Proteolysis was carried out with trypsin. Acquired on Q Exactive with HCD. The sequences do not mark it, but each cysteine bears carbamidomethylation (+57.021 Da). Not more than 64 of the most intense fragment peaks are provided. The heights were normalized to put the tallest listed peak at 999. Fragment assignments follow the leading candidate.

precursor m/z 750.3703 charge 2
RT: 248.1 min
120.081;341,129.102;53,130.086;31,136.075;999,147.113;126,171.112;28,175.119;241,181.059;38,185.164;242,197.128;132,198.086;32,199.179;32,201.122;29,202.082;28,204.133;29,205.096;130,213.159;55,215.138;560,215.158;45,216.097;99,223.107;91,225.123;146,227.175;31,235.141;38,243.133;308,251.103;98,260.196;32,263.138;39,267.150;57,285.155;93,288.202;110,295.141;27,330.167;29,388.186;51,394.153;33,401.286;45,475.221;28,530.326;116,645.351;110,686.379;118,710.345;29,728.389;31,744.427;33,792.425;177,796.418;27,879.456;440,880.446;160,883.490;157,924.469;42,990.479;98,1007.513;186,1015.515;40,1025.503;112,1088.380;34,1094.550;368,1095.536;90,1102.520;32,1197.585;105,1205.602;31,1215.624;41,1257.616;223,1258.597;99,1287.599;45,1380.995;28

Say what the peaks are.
[(175.119, "y1 +R"), (288.202, "y2 +I"), (401.286, "y3 +L"), (530.326, "y4 +E"), (645.351, "y5 +D"), (792.425, "y6 +F"), (879.456, "y7 +S"), (1007.513, "y8 +Q"), (1094.550, "y9 +S"), (1257.616, "y10 +Y"), (243.133, "b2 +EL"), (990.479, "y8-NH3"), (225.123, "b2-H2O"), (388.186, "b3-H2O"), (475.221, "b4-H2O"), (215.138, "a2"), (198.086, "internal SQ-H2O"), (199.179, "internal LI-CO"), (216.097, "internal SQ"), (223.107, "internal YS-CO"), (227.175, "internal LI"), (251.103, "internal YS"), (120.081, "immonium F"), (136.075, "immonium Y")]

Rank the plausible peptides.
* ELYSQSFDELIR	very high

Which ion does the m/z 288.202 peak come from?
The ion y2 accounts for m/z 288.202: the last 2 residues (IR), charge 1+.